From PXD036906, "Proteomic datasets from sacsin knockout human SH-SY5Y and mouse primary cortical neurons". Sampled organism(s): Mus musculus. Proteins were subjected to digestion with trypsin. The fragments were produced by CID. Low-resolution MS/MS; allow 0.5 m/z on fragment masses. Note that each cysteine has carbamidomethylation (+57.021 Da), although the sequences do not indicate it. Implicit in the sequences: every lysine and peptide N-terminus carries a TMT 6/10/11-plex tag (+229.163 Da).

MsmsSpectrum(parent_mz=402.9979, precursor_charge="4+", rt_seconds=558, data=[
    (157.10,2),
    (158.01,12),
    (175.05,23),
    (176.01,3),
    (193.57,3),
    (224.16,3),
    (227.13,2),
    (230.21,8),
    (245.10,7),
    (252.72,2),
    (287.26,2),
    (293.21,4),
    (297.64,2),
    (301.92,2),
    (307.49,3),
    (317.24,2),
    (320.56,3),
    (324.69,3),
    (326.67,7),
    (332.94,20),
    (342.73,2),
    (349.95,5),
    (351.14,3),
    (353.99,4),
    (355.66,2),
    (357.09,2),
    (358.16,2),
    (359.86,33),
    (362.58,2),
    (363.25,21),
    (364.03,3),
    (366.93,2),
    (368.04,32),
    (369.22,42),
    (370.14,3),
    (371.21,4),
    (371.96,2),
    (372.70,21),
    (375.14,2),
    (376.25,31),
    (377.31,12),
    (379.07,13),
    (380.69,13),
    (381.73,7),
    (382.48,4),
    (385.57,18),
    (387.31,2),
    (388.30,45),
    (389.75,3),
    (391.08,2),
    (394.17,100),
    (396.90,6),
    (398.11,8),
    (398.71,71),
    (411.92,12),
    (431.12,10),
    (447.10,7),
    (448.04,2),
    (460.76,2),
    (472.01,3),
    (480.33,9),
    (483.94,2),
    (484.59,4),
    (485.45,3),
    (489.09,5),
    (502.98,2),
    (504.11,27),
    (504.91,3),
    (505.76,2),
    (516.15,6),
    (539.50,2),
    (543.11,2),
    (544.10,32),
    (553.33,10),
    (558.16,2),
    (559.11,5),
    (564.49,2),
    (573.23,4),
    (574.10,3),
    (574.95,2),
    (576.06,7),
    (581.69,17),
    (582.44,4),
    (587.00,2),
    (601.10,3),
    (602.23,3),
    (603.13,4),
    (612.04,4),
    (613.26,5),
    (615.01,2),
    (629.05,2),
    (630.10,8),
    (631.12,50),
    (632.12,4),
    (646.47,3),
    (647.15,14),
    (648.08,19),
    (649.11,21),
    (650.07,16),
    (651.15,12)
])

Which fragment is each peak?
376.25 -> y1 | 504.11 -> y3 | 553.33 -> b8²⁺ | 581.69 -> b9²⁺ | 480.33 -> b7-H2O²⁺ | 369.22 -> b8³⁺ or b4²⁺ | 388.30 -> b9³⁺ or b5-H2O²⁺ | 398.71 -> prec-H2O⁴⁺ | 504.91 -> y3+i

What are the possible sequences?
RPRPGPSQGAK, probability 98%

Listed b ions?
b8 and b9.

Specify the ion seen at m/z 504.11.
Identity of m/z 504.11: y3 - the last 3 residues (GAK), charge 1+.

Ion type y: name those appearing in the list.
y1 and y3.